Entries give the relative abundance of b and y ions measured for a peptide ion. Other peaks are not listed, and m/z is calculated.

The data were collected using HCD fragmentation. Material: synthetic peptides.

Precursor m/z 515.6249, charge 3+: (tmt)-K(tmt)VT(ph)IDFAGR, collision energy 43
  175.119   0.400 y1+
  232.140   0.080 y2+
  294.218   0.360 b1++
  303.178   0.090 y3+
  343.752   0.140 b2++
  450.246   1.000 y4+
  548.314   0.030 b5++
  565.273   0.160 y5+
  587.428   0.050 b1+
  678.357   0.120 y6+

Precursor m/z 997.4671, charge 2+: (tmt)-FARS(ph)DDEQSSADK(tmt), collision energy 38
  376.276   1.000 y1+
  377.239   0.090 b1+
  448.276   0.080 b2+
  491.303   0.110 y2+
  604.377   0.150 b3+
  649.372   0.070 y4+
  736.404   0.110 y5+
  809.351   0.010 y12++
  809.833   0.010 b12++
  864.462   0.070 y6+
  993.505   0.210 y7+
  1001.429   0.040 b6+
  1108.532   0.110 y8+
  1223.559   0.040 y9+

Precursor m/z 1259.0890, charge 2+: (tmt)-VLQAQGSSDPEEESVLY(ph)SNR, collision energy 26
  175.119   0.080 y1+
  329.239   0.200 b1+
  376.194   0.070 y3+
  442.323   0.120 b2+
  570.381   0.150 b3+
  619.224   0.070 y4+
  641.418   0.120 b4+
  732.308   0.100 y5+
  769.477   0.160 b5+
  826.498   0.030 b6+
  913.530   0.050 b7+
  918.408   0.100 y7+
  1000.562   0.040 b8+
  1047.451   0.040 y8+
  1115.589   1.000 b9+
  1176.493   0.030 y9+
  1341.685   0.040 b11+
  1402.589   0.720 y11+
  1470.727   0.030 b12+
  1599.770   0.030 b13+
  1748.701   0.040 y15+
  1785.870   0.030 b15+

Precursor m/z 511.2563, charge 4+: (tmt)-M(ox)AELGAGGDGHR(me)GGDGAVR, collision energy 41
  175.119   0.430 y1+
  274.187   0.030 y2+
  313.502   0.020 y9+++
  332.509   0.040 y10+++
  345.224   0.030 y3+
  370.851   0.040 y11+++
  377.206   0.390 b1+
  389.859   0.050 y12+++
  401.220   0.070 y8++
  402.246   0.740 y4+
  408.866   0.070 y13+++
  448.243   0.720 b2+
  469.749   0.090 y9++
  489.247   0.050 y16+++
  490.244   0.030 b13+++
  498.260   0.800 y10++
  517.273   0.020 y5+
  555.774   0.120 y11++
  574.294   0.050 y6+
  577.285   1.000 b3+
  584.284   0.180 y12++
  590.279   0.030 b17+++
  612.795   0.830 y13++
  631.316   0.370 y7+
  648.314   0.200 y14++
  676.824   0.470 y15++
  690.369   0.100 b4+
  733.366   0.080 y16++
  747.391   0.270 b5+

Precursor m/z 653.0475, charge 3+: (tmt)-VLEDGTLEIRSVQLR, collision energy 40
  175.119   1.000 y1+
  288.203   0.070 y2+
  329.239   0.420 b1+
  379.735   0.020 y6++
  416.262   0.090 y3+
  436.277   0.710 y7++
  442.323   0.270 b2+
  515.330   0.120 y4+
  557.341   0.060 y9++
  571.365   0.240 b3+
  602.362   0.440 y5+
  636.375   0.890 y11++
  678.390   0.080 b10++
  686.392   0.500 b4+
  693.889   0.150 y12++
  721.906   0.060 b11++
  743.414   0.330 b5+
  771.440   0.100 b12++
  814.952   0.270 y14++
  835.470   0.190 b13++
  844.461   0.480 b6+
  892.012   0.140 b14++
  957.545   0.130 b7+
  1000.590   0.030 y8+
  1086.588   0.200 b8+
  1199.672   0.030 b9+

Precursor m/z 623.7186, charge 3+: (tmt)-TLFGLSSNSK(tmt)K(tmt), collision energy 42
  331.218   1.000 b1+
  367.270   0.040 y2++
  376.276   0.550 y1+
  410.786   0.110 y3++
  444.302   0.610 b2+
  467.808   0.070 y4++
  511.324   0.100 y5++
  554.840   0.150 y6++
  591.370   0.270 b3+
  611.382   0.070 y7++
  639.893   0.180 y8++
  648.392   0.400 b4+
  713.427   0.270 y9++
  747.440   0.040 b10++
  761.476   0.190 b5+
  769.969   0.130 y10++
  848.508   0.170 b6+
  934.609   0.050 y4+
  935.540   0.040 b7+
  1021.641   0.070 y5+
  1049.583   0.070 b8+
  1108.673   0.130 y6+
  1136.615   0.020 b9+
  1221.757   0.020 y7+
  1278.778   0.080 y8+
  1425.847   0.030 y9+

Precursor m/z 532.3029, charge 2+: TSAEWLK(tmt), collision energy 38
  189.087   0.120 b2+
  260.124   0.090 b3+
  376.276   1.000 y1+
  389.167   0.080 b4+
  489.360   0.870 y2+
  675.439   0.590 y3+
  804.482   0.170 y4+
  875.519   0.080 y5+

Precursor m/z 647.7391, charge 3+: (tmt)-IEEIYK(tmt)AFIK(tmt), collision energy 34
  343.254   0.540 b1+
  376.276   0.700 y1+
  472.297   0.450 b2+
  489.360   0.450 y2+
  532.865   0.250 y5++
  601.339   0.410 b3+
  614.397   0.520 y6++
  617.876   1.000 b6++
  636.428   0.520 y3+
  653.395   0.850 b7++
  670.939   0.630 y7++
  707.465   0.460 y4+
  714.424   0.250 b4+
  726.929   0.590 b8++
  735.460   0.500 y8++
  783.471   0.330 b9++
  799.982   0.800 y9++
  877.487   0.100 b5+

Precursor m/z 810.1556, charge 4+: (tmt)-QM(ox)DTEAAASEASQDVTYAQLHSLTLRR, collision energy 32
  175.119   0.133 y1+
  358.229   0.033 b1+
  498.309   0.033 y8++
  505.264   0.056 b2+
  597.857   0.056 y10++
  620.291   0.156 b3+
  679.389   0.089 y11++
  721.339   0.133 b4+
  729.912   0.256 y12++
  779.447   0.578 y13++
  836.960   0.522 y14++
  850.381   0.611 b5+
  900.989   0.367 y15++
  921.419   0.467 b6+
  944.505   1.000 y16++
  980.024   0.900 y17++
  992.456   0.289 b7+
  1044.545   0.367 y18++
  1063.493   0.178 b8+
  1088.061   0.689 y19++
  1123.580   0.389 y20++
  1159.098   0.100 y21++
  1194.617   0.078 y22++

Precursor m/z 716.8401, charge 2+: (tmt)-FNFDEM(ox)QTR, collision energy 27
  175.119   0.380 y1+
  276.167   0.080 y2+
  377.239   0.400 b1+
  404.225   0.090 y3+
  491.282   0.180 b2+
  551.261   0.220 y4+
  638.350   0.110 b3+
  680.303   0.660 y5+
  753.377   1.000 b4+
  795.330   0.030 y6+
  882.419   0.260 b5+
  942.399   0.030 y7+
  1029.455   0.050 b6+
  1056.442   0.080 y8+
  1258.561   0.050 b8+

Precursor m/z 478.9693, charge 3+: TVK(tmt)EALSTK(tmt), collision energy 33
  201.123   0.130 b2+
  279.694   0.110 b3++
  344.216   0.090 b4++
  376.276   0.340 y1+
  379.734   0.050 b5++
  477.323   0.320 y2+
  564.355   1.000 y3+
  617.892   0.330 y7++
  677.440   0.470 y4+
  687.424   0.100 b4+
  748.477   0.090 y5+
  758.461   0.160 b5+
  871.545   0.030 b6+

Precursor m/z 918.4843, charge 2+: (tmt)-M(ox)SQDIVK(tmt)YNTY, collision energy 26
  377.206   0.040 b1+
  464.238   0.010 b2+
  592.296   0.010 b3+
  638.870   0.080 b7++
  707.323   0.090 b4+
  720.402   0.070 b8++
  777.424   0.100 b9++
  820.407   0.040 b5+
  827.947   0.100 b10++
  917.493   0.120 y5+
  919.476   1.000 b6+
  1016.561   0.060 y6+
  1129.646   0.140 y7+
  1244.672   0.030 y8+
  1372.731   0.030 y9+
  1459.763   0.060 y10+

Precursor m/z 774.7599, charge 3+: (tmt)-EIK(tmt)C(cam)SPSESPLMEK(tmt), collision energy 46
  359.213   1.000 b1+
  376.276   0.700 y1+
  415.281   0.120 b3++
  472.297   0.390 b2+
  495.296   0.160 b4++
  505.318   0.390 y2+
  538.812   0.280 b5++
  630.855   0.190 b7++
  636.359   0.500 y3+
  695.376   0.190 b8++
  738.892   0.100 b9++
  749.443   0.140 y4+
  787.418   0.040 b10++
  829.555   0.140 b3+
  846.496   0.230 y5+
  933.528   0.090 y6+
  989.585   0.060 b4+
  1246.655   0.020 y9+
  1389.745   0.020 b8+

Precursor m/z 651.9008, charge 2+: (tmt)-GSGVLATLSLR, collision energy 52
  175.119   0.720 y1+
  287.192   0.140 b1+
  288.203   0.100 y2+
  374.224   0.120 b2+
  375.235   0.060 y3+
  387.248   0.010 y7++
  431.245   0.510 b3+
  488.319   0.050 y4+
  530.314   1.000 b4+
  589.367   0.030 y5+
  660.404   0.030 y6+
  714.435   0.240 b6+
  773.488   0.020 y7+
  815.482   0.070 b7+
  929.578   0.010 y9+